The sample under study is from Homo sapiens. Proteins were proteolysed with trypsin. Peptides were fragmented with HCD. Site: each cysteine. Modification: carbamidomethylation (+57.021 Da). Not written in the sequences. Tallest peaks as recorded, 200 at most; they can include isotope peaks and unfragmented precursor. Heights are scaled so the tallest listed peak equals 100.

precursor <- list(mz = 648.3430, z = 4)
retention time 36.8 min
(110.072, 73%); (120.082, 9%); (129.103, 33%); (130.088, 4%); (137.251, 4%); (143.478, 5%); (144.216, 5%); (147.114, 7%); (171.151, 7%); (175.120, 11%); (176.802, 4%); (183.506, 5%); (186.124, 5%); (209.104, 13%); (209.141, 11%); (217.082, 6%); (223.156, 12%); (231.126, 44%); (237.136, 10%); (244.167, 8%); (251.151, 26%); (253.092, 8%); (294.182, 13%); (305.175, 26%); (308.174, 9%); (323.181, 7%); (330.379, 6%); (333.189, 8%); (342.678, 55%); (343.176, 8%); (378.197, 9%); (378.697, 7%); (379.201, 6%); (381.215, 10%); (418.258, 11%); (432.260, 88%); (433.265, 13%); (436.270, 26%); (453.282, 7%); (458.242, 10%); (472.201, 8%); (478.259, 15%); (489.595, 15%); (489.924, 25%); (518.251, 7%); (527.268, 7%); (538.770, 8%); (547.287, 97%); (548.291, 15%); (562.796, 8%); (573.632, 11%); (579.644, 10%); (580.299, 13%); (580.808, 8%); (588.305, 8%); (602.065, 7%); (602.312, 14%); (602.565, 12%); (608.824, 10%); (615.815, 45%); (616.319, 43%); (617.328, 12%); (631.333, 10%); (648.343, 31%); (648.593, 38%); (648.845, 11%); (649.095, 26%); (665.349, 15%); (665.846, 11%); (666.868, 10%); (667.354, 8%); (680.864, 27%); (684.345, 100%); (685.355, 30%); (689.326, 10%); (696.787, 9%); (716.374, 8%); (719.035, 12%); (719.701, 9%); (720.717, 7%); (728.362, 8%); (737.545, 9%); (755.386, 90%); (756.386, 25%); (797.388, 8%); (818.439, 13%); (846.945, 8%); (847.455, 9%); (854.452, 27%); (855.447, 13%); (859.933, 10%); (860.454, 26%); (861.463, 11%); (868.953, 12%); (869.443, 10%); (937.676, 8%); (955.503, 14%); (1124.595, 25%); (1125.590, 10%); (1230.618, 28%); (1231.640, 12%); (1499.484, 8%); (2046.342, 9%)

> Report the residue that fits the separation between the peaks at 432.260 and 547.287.
The gap is 115.027, which matches aspartate (D), residue mass 115.027.

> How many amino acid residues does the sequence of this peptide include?
Its length is 25 residues.

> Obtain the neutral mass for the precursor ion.
With 1.00728 as the proton mass, (m/z − 1.00728) × 4 = 2589.343 Da.

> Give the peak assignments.
110.07 -> imm(H), 120.08 -> imm(F), 175.12 -> y1, 186.12 -> b2, 209.10 -> int(AH), 209.14 -> int(HV-CO), 217.08 -> int(TD), 223.16 -> int(HI-CO), 237.14 -> int(HV), 251.15 -> int(HI), 253.09 -> int(HD), 305.18 -> b3-H2O, 308.17 -> b9+++, 323.18 -> b3, 333.19 -> y3, 342.68 -> y6++, 378.20 -> y7++, 378.70 -> y7++ isotope, 379.20 -> y7++ 2nd isotope, 418.26 -> b4-H2O, 432.26 -> y4, 433.27 -> y4 isotope, 436.27 -> b4, 478.26 -> y9++, 489.60 -> y14+++, 547.29 -> y5, 548.29 -> y5 isotope, 562.80 -> b11++, 579.64 -> b17+++, 580.30 -> y11++, 602.07 -> y23++++, 602.31 -> y23++++ isotope, 602.57 -> y23++++ 2nd isotope, 615.82 -> y12++, 616.32 -> y12++ isotope, 631.33 -> b12++, 648.34 -> p++++, 648.59 -> p++++ isotope, 648.85 -> p++++ 2nd isotope, 649.10 -> p++++ 3rd isotope, 665.35 -> y13++, 665.85 -> y13++ isotope, 680.86 -> b13++, 684.35 -> y6, 685.36 -> y6 isotope, 716.37 -> b14++, 719.04 -> y21+++, 755.39 -> y7, 756.39 -> y7 isotope, 818.44 -> b16++, 854.45 -> y8, 859.93 -> b17-H2O++, 860.45 -> b17-NH3++, 868.95 -> b17++, 955.50 -> y9, 1124.60 -> b11, 1125.59 -> b11 isotope, 1230.62 -> y12

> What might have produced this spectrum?
GKHIKATDAMAHVAGFTVAHDVSAR, probability 0.99